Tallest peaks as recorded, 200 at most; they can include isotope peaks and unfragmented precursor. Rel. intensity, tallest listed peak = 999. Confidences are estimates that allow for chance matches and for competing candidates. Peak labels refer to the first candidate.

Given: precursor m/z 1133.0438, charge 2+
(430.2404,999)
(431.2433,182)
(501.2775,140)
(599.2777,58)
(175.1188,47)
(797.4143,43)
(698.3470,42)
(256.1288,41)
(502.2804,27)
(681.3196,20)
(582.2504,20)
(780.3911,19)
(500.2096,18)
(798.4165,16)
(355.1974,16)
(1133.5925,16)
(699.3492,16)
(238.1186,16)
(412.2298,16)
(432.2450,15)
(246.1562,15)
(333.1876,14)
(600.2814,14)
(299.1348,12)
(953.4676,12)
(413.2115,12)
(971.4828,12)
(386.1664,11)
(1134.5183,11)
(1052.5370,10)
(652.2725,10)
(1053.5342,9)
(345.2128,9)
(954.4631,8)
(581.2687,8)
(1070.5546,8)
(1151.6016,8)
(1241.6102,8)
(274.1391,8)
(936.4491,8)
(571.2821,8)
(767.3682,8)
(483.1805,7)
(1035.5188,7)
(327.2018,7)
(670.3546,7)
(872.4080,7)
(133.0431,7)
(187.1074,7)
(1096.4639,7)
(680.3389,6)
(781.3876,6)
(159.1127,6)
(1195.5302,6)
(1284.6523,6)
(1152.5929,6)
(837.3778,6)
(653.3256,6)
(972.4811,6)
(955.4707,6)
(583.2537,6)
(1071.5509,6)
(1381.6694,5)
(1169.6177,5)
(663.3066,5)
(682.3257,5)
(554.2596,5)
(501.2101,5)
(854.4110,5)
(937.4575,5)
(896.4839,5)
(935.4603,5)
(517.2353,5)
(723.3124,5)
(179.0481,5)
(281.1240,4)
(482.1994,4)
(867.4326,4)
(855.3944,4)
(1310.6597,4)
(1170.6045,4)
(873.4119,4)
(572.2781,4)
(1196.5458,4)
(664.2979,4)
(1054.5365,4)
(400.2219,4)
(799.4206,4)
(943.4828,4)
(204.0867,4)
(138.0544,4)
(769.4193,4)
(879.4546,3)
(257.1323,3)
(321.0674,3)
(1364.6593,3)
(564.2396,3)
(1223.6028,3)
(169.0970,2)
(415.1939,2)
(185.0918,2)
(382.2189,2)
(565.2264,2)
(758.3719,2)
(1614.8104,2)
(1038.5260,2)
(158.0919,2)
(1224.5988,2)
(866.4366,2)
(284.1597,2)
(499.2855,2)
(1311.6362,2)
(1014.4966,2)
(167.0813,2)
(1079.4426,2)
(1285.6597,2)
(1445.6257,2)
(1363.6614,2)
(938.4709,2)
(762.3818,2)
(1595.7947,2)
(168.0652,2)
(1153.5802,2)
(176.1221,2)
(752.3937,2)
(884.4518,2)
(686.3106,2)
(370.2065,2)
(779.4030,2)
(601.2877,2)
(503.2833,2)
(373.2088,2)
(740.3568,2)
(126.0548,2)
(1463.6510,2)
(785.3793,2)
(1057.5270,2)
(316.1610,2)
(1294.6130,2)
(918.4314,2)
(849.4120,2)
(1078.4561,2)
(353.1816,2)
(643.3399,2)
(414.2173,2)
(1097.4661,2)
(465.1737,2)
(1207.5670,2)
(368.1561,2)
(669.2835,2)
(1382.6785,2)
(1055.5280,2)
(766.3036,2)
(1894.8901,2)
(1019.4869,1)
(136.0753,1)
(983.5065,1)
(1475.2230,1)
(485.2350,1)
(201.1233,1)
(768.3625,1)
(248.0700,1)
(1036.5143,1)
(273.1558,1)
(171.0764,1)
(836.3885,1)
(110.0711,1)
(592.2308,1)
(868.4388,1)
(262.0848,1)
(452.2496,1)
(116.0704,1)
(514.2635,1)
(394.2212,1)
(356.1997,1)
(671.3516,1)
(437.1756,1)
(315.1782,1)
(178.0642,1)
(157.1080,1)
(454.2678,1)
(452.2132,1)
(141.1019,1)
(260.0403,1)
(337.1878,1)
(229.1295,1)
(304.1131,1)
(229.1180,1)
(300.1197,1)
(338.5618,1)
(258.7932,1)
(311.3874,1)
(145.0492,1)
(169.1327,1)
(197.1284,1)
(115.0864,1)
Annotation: y1 +R 175.1188, y2 +A 246.1562, y3 +S 333.1876, y4 +P 430.2404, y5 +A 501.2775, y6 +C[+47.9847] 652.2725, y7 +A 723.3124, y11 1096.4639, y12 +V 1195.5302, y13 +V 1294.6130, b2 +VS 187.1074, b3 +S 274.1391, b4 +V 373.2088, b8 758.3719, b9 +N 872.4080, b10 +V 971.4828, b11 +V 1070.5546, b12 +V 1169.6177, y1-18 157.1080, y1-17 158.0919, y2-17 229.1295, y3-18 315.1782, y3-17 316.1610, y4-18 412.2298, y4-17 413.2115, y11-18 1078.4561, y11-17 1079.4426, b2-18 169.0970, b3-18 256.1288, b4-18 355.1974, b5-18 452.2496, b7-18 653.3256, b8-18 740.3568, b10-18 953.4676, b11-18 1052.5370, b12-18 1151.6016, b14-17 1310.6597, b17-18 1595.7947, a2 159.1127, a4 345.2128, a10 943.4828, int. PS-18 167.0813, int. VP-28 169.1327, int. PS 185.0918, int. VP 197.1284, int. PSN-18 281.1240, int. SVP 284.1597, int. PSN 299.1348, int. PSNS 386.1664, int. SNVV 400.2219, int. NSNV 415.1939, int. PSNSN 500.2096, int. PSNSNV 599.2777, y1+i 176.1221, b3-18+i 257.1323, b4-18+i 356.1997, y4-17+i 414.2173, y4+i 431.2433, y4+2i 432.2450, int. PSNSN+i 501.2101, y5+i 502.2804, y5+2i 503.2833, int. PSNSNV+i 600.2814, int. PSNSNV+2i 601.2877, b9+i 873.4119, b10-18+i 954.4631, b10-18+2i 955.4707, b10+i 972.4811, b11-18+i 1053.5342, b11-18+2i 1054.5365, b11+i 1071.5509, y11+i 1097.4661
Call: VSSVPSNSNVVVGTTNAC[+47.9847]APSAR, probability 35%

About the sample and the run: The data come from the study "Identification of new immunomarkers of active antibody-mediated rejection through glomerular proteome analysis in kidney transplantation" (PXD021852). Organism of origin: Homo sapiens. Conditions of this sample: material: laser-microdissected glomeruli from FFPE kidney allograft biopsy. For digestion, trypsin was used. The spectra were recorded on Orbitrap Fusion Lumos.